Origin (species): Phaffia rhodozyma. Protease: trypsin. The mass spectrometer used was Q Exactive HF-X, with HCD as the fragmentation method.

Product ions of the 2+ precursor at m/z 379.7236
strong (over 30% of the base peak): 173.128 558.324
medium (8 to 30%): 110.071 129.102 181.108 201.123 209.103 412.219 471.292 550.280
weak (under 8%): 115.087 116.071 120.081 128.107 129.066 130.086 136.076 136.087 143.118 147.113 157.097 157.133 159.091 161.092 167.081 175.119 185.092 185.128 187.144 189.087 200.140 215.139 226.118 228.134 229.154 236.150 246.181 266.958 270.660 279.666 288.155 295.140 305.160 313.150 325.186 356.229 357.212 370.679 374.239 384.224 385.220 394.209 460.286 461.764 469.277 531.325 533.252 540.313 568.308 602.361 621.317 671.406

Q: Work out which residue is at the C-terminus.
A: Lysine, i.e. K.

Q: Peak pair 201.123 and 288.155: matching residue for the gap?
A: Gap of 87.032 observed, consistent with residue mass 87.032 for serine (S).

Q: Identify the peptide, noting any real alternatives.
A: SLSPQVK
Probability: 99%

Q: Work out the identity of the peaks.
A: 173.128 [a2]; 558.324 [y5]; 201.123 [b2]; 471.292 [y4]; 129.102 [y1-H2O]; 412.219 [int. SPQV]; 540.313 [y5-H2O]; 226.118 [int. PQ]; 313.150 [int. SPQ]; 246.181 [y2]; 295.140 [int. SPQ-H2O]; 357.212 [y3-NH3]; 325.186 [int. PQV]; 147.113 [y1]; 157.097 [int. SP-CO]; 374.239 [y3]; 356.229 [y3-H2O]; 270.660 [y5-H2O^2]; 130.086 [y1-NH3]; 236.150 [y4^2]; 288.155 [b3]; 229.154 [y2-NH3]; 228.134 [int. QV]; 185.092 [int. SP]; 279.666 [y5^2]; 200.140 [int. QV-CO]; 671.406 [y6]; 167.081 [int. SP-H2O]